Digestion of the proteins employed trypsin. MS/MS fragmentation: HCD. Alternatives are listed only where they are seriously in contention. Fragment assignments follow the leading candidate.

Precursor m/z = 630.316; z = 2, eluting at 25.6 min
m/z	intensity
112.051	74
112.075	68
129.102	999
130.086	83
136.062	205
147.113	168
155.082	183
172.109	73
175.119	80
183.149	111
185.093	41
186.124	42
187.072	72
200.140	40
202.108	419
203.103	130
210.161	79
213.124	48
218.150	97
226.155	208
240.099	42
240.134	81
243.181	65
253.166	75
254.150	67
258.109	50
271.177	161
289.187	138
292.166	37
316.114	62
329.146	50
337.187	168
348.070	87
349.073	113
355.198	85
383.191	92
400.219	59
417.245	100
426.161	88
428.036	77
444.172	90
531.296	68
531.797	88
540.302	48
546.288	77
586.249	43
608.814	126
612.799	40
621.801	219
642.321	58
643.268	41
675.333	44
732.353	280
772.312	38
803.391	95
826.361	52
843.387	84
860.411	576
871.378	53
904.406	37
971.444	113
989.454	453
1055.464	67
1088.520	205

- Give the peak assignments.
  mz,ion
129.102,y1-H2O
130.086,y1-NH3
147.113,y1
172.109,b1
187.072,int(EG)
200.140,y2-H2O
218.150,y2
240.099,int(EQ-H2O)
243.181,a2
253.166,b2-H2O
254.150,b2-NH3
258.109,int(EQ)
271.177,b2
289.187,y3
316.114,int(GEE)
329.146,int(EQA)
383.191,b3-NH3
400.219,b3
417.245,y4
444.172,int(GEEQ)
546.288,y5
621.801,precursor-NH3^2
675.333,y6
732.353,y7
803.391,y8
826.361,b8-NH3
843.387,b8
860.411,y9
971.444,b9
989.454,y10
1088.520,y11

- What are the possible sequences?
  1) (+43.01)-KVEGAGEEQAAK: 0.99

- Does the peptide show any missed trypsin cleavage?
  1: after K1.

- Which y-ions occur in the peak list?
  y1, y2, y3, y4, y5, y6, y7, y8, y9, y10 and y11.

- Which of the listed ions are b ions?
  b1, b2, b3, b8 and b9.